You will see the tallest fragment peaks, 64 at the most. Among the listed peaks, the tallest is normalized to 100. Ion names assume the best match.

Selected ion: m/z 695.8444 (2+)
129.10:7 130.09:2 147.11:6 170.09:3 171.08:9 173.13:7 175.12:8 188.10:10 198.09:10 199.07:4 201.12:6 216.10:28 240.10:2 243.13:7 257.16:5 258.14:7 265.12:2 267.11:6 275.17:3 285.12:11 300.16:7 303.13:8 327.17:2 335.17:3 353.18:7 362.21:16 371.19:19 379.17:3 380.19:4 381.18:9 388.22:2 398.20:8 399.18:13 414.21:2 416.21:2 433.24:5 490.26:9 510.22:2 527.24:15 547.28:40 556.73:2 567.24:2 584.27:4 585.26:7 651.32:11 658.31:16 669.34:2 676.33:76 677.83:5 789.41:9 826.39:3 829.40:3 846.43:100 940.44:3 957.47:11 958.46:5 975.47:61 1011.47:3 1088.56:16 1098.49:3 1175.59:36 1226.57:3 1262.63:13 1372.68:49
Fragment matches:
147.11 → y1+
275.17 → y2+
362.21 → y3+
433.24 → y4+
490.26 → y5+
547.28 → y6+
676.33 → y7+
789.41 → y8+
846.43 → y9+
975.47 → y10+
1088.56 → y11+
1175.59 → y12+
1262.63 → y13+
216.10 → b2+
303.13 → b3+
416.21 → b4+
129.10 → y1-H2O+
130.09 → y1-NH3+
257.16 → y2-H2O+
258.14 → y2-NH3+
658.31 → y7-H2O+
829.40 → y9-NH3+
957.47 → y10-H2O+
198.09 → b2-H2O+
199.07 → b2-NH3+
285.12 → b3-H2O+
398.20 → b4-H2O+
399.18 → b4-NH3+
527.24 → b5-H2O+
584.27 → b6-H2O+
826.39 → b8-H2O+
940.44 → b10-H2O+
1011.47 → b11-H2O+
1098.49 → b12-H2O+
1226.57 → b13-H2O+
188.10 → a2+
388.22 → a4+
173.13 → int(SL-CO)
201.12 → int(SL)
243.13 → int(LE)
300.16 → int(LEG)
Interpretation: QSSLEGIEGGASQK 0.99
Modifications: none; Cleavages seen: 13 of 13; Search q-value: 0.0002; Source protein: Ecotropic viral integration site 5 ortholog isoform X1 (LOC113495583, A0A7E5VPF0); Species: Trichoplusia ni; Observed mass: 1389.674 Da; Order not shown by the fragments: none

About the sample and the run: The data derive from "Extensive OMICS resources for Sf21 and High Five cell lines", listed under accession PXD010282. The study's record names Spodoptera frugiperda and Trichoplusia ni. Conditions of this sample: strain: High Five; material: cells; extract: tryptic peptides, high pH reversed-phase prefractionated; method: MaxQuant Andromeda peak list, HCD FTMS. The protease here was trypsin. The peak lists were processed by MaxQuant, which moves fragments of known charge to their 1+ m/z.